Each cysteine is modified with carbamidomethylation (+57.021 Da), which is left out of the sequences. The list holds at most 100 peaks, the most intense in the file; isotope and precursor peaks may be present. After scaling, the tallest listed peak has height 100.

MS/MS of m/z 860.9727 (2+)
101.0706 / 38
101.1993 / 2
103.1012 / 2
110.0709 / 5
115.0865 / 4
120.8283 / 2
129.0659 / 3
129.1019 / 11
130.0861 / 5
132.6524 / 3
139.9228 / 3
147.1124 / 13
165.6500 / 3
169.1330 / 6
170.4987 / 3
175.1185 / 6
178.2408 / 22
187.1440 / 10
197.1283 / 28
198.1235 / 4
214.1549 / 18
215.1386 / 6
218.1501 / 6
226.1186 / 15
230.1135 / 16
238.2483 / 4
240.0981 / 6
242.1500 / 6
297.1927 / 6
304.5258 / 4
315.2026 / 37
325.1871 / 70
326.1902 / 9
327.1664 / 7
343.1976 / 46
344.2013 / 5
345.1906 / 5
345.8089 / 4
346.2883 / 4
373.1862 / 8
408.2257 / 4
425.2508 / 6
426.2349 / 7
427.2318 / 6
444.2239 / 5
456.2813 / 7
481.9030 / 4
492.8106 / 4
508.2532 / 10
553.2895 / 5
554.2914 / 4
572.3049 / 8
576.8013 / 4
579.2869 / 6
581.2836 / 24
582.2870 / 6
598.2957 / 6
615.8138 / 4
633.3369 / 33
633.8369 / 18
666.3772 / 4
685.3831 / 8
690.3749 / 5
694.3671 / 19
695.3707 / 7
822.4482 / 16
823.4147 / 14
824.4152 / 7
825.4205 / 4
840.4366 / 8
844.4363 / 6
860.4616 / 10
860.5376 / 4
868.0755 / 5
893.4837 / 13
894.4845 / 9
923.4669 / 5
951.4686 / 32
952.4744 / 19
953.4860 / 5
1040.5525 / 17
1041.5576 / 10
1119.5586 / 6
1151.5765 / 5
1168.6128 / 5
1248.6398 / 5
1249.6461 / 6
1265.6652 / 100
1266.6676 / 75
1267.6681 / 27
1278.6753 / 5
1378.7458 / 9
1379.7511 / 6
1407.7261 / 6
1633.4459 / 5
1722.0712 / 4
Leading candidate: LTQLPQFAHIEQPAK
Confidence: 99%
Elemental formula: C79H125N21O22 | Calculated monoisotopic mass: 1719.9308 Da | Precursor error: +0.0 ppm | Share of listed intensity explained: 74% | Cleavages seen: 13 of 14 | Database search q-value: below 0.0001 | Order not shown by the fragments: L1-T2
Labelled peaks: imm. Q 101.07 | imm. H 110.07 | y1-H2O 129.10 | y1-NH3 130.09 | y1 147.11 | a2 187.14 | b2-H2O 197.13 | internal PQ-CO 198.12 | internal QL-CO 214.15 | b2 215.14 | y2 218.15 | internal PQ 226.12 | internal TQ 230.11 | internal QL 242.15 | y3-H2O 297.19 | y3 315.20 | b3-H2O 325.19 | b3-H2O isotope 326.19 | b3 343.20 | b3 isotope 344.20 | internal PQF 373.19 | y4-H2O 425.25 | y4-NH3 426.23 | internal PQFA 444.22 | b4 456.28 | internal HIEQ 508.25 | y5 572.30 | internal PQFAH 581.28 | internal PQFAH isotope 582.29 | y11^2 633.34 | y11^2 isotope 633.84 | y6 685.38 | internal PQFAHI 694.37 | internal PQFAHI isotope 695.37 | y7 822.45 | y8 893.48 | y8 isotope 894.48 | y9 1040.55 | y9 isotope 1041.56 | y10-NH3 1151.58 | y10 1168.61 | y11-NH3 1248.64 | y11-NH3 isotope 1249.65 | y11 1265.67 | y11 isotope 1266.67 | y11 2nd isotope 1267.67 | b11 1278.68 | y12 1378.75 | y12 isotope 1379.75

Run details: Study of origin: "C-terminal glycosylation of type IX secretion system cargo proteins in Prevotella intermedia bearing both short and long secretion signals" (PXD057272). Organism(s): Prevotella intermedia ATCC 25611 = DSM 20706. The sample: strain: ATCC 25611; medium: brain-heart infusion and tryptic soy broth with hemin, vitamin K and cysteine; time: 24 h growth. Protein digestion was performed with trypsin. Data acquired on Orbitrap Fusion Lumos.